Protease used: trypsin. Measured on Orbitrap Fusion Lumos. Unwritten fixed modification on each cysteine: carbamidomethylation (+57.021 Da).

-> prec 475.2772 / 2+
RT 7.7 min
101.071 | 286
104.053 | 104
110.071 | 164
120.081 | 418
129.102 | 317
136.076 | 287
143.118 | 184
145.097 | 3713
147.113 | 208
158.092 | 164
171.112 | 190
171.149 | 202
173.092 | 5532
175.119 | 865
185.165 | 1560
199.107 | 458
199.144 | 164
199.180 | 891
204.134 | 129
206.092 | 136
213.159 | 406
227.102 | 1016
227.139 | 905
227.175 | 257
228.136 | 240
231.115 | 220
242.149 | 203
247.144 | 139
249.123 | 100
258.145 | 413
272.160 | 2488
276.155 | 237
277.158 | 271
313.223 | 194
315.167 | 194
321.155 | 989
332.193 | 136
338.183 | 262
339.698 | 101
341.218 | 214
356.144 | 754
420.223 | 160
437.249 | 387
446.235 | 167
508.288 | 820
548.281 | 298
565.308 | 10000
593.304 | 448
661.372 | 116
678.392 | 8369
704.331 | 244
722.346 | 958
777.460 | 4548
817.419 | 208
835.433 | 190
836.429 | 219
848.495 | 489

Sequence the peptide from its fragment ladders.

For the precursor at m/z 475.2772 in charge state 2+, the neutral mass is 948.540 Da.

y series (read from the C-terminus; start 19.018, water plus a proton):
y1 175.119: +156.101 = R
y2 338.183: +163.064 = Y
y3 437.249: +99.066 = V
y4 508.288: +71.039 = A
y5 565.308: +57.020 = G
y6 678.392: +113.084 = L/I
y7 777.460: +99.068 = V
y8 848.495: +71.035 = A
What remains between the final y ion and the whole peptide (MH+)? 101.05 = T

b ladder (N-terminus first), start = proton (1.007):
b2 173.092: +172.085 = a gap (could be A + T, in either order)
b3 272.160: +99.068 = V

The matched peptide is TAVIGAVYR, calculated mass 948.539 Da. These steps cannot tell L from I.

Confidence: high
Ion assignments: 175.119 -> y1+, 338.183 -> y2+, 437.249 -> y3+, 508.288 -> y4+, 565.308 -> y5+, 678.392 -> y6+, 339.698 -> y6++, 777.460 -> y7+, 848.495 -> y8+, 173.092 -> b2+, 272.160 -> b3+, 158.092 -> y1-NH3+, 321.155 -> y2-NH3+, 420.223 -> y3-NH3+, 548.281 -> y5-NH3+, 661.372 -> y6-NH3+, 145.097 -> a2+, 143.118 -> internal-AV-CO, 171.112 -> internal-AV, 185.165 -> internal-VI-CO, 213.159 -> internal-VI, 228.136 -> internal-GAV, 242.149 -> internal-IGA, 341.218 -> internal-AVIG, 136.076 -> imm. Y